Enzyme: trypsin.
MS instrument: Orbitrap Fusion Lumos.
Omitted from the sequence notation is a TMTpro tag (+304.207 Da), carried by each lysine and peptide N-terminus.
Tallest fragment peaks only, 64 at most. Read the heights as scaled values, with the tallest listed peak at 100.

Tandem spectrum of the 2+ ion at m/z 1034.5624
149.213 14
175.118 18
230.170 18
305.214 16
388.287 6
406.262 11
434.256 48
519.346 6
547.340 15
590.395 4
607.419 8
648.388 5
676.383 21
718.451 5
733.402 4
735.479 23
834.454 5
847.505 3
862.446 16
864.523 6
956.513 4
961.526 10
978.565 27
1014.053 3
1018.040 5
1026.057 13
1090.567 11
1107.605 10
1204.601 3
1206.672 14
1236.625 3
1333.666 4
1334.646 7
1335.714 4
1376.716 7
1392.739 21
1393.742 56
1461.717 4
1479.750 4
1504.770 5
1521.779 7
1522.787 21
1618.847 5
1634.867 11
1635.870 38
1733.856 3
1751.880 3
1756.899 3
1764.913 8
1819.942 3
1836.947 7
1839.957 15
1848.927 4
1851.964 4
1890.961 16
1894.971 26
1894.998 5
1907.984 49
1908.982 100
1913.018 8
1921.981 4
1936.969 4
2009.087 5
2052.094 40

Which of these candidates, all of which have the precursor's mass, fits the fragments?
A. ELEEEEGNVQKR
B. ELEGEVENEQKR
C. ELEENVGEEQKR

ELEGEVENEQKR, choice B.

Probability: 99%
Peak annotations:
y1	175.118
whole tag	305.214
a1	406.262
b1	434.256
a2	519.346
b2	547.340
y2-NH3	590.395
y2	607.419
a3	648.388
b3	676.383
y3-NH3	718.451
b4	733.402
y3	735.479
a5	834.454
b5	862.446
y4	864.523
b6	961.526
y5	978.565
prec-NH3 2+	1026.057
b7	1090.567
y6	1107.605
b8	1204.601
y7	1206.672
y8	1335.714
y9	1392.739
b10	1461.717
y10-NH3	1504.770
y10	1521.779
y11	1634.867